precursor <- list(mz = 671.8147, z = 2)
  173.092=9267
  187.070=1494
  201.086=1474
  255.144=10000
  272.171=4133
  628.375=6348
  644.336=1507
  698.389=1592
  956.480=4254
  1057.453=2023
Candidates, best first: {"ADAEEEAANRIPG": "probable"}
Formula: C54H87N17O23 | Monoisotopic mass: 1341.6161 Da | Cleavages seen: 5 of 12 | Measured neutral mass: 1341.615 Da
Fragment ions: 173.092 -> y2, 698.389 -> y7, 956.480 -> y9, 187.070 -> b2, 1057.453 -> b10, 201.086 -> int AE

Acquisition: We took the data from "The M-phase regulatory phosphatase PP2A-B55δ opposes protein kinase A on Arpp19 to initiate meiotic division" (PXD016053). The origin of the sample is Xenopus laevis. Proteins were cut into peptides with trypsin. Measured on Q Exactive Plus.